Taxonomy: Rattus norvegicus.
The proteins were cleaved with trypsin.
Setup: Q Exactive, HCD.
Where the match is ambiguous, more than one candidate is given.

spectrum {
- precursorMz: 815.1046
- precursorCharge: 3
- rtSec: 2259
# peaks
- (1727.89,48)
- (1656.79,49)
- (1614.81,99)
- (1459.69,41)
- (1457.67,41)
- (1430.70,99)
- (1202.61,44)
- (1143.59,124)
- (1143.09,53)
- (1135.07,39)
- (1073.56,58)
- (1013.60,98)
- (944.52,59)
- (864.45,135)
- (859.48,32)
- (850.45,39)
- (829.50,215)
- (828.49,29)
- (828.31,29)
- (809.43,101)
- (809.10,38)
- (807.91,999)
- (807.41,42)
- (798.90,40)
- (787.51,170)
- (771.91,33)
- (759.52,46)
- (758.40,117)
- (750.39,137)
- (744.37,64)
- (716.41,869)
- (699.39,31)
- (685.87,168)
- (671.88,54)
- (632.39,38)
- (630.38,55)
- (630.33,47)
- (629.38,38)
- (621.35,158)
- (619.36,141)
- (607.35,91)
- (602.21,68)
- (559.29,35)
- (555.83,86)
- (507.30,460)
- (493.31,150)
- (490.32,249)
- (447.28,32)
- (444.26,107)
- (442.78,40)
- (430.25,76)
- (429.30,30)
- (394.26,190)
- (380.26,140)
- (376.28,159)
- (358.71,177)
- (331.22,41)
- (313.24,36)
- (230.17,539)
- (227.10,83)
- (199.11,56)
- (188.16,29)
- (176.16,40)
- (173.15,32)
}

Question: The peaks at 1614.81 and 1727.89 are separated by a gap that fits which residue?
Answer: gap=113.08; residue=leucine or isoleucine (L/I); residue mass=113.08

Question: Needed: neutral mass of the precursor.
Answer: 2442.292 Da, i.e. (m/z − 1.00728) × 3.

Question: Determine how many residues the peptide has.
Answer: Residue count: 15.

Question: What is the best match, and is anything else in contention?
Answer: [+229.1629]-EAK[+229.1629]PEPMEEDLPENK[+229.1629] (99%)

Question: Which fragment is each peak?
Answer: 376.28 is y1, 490.32 is y2, 619.36 is y3, 716.41 is y4, 358.71 is y4^2, 829.50 is y5, 944.52 is y6, 1073.56 is y7, 1202.61 is y8, 1430.70 is y10, 1656.79 is y12, 430.25 is b2, 787.51 is b3, 394.26 is b3^2, 442.78 is b4^2, 1013.60 is b5, 507.30 is b5^2, 555.83 is b6^2, 621.35 is b7^2, 685.87 is b8^2, 750.39 is b9^2, 1614.81 is b10, 807.91 is b10^2, 1727.89 is b11, 864.45 is b11^2, 699.39 is y4-17, 798.90 is b10-18^2, 331.22 is a1, 759.52 is a3, 809.10 is p-18^3, 809.43 is p-17^3, 199.11 is internal PE-28, 227.10 is internal PE, 429.30 is internal AK[+229.1629], 602.21 is internal PMEED, 230.17 is whole tag

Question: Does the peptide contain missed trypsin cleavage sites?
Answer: None were missed.

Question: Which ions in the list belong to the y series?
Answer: y1, y2, y3, y4, y5, y6, y7, y8, y10 and y12.

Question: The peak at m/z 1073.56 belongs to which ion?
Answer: At m/z 1073.56: y7, corresponding to the last 7 residues (EDLPENK), charge 1+.